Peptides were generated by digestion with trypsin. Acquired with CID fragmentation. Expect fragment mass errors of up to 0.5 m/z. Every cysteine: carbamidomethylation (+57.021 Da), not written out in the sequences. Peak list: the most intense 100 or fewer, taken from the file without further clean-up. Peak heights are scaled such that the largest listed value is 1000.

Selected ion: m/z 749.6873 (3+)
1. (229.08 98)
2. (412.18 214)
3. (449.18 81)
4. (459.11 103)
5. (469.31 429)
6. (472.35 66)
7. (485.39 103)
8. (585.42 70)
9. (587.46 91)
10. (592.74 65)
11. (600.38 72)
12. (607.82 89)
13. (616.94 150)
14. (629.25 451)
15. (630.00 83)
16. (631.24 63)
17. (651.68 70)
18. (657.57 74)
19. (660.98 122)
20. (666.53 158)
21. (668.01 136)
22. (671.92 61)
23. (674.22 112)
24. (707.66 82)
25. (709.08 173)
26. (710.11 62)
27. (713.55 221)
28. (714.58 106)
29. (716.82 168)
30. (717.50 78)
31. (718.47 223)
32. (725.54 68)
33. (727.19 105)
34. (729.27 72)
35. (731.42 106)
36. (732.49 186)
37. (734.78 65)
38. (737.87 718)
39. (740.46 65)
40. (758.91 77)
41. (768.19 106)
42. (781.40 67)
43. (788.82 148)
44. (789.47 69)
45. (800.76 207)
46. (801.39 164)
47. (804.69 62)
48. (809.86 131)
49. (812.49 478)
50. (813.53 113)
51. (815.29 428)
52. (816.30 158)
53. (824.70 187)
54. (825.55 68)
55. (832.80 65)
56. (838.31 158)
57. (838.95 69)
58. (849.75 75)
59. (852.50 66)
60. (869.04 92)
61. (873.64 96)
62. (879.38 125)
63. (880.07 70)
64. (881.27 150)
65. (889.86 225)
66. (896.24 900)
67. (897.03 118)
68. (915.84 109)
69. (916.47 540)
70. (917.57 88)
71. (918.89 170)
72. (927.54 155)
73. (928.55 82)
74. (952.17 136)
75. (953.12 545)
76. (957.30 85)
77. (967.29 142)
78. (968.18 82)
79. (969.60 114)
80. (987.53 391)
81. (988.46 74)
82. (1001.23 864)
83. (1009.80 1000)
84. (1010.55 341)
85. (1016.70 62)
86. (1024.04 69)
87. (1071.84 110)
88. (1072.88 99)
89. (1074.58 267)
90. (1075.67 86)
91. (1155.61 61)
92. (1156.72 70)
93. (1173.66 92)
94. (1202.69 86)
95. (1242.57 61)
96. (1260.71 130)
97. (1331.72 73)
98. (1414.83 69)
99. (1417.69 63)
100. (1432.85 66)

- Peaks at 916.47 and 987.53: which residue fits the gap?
  Taking the difference yields 71.06, in agreement with alanine (A), residue mass 71.04.

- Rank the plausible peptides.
  VESGVQLVDFWATWCGPCK[Label:13C(6)15N(2)]
Confidence: secure

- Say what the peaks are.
  y3	412.18
y4	469.31
y5	629.25
y6	815.29
y7	916.47
y8	987.53
y9	1173.66
y9 2+	587.46
y10 2+	660.98
y11 2+	718.47
y12 2+	768.19
y13 2+	824.70
y17 2+	1009.80
b2	229.08
b5	472.35
b6	600.38
b7	713.55
b8	812.49
b9	927.54
b11	1260.71
b12	1331.72
b12 2+	666.53
b13	1432.85
b13 2+	716.82
b14 2+	809.86
b15 2+	889.86
b17 2+	967.29
y9-H2O	1155.61
y11-H2O	1417.69
y12-H2O 2+	758.91
y17-H2O 2+	1001.23
b11-H2O	1242.57
b13-H2O	1414.83
b10 or y18 2+	1074.58
b7 M+1	714.58
b8 M+1	813.53
y6 M+1	816.30
y7 M+1	917.57
b9 M+1	928.55
y8 M+1	988.46

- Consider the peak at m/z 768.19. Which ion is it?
  m/z 768.19 is assigned as y12 2+, that is, the last 12 residues (VDFWATWCGPCK), charge 2+.

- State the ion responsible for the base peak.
  m/z 1009.80 is due to y17 2+, that is, the last 17 residues (SGVQLVDFWATWCGPCK), charge 2+.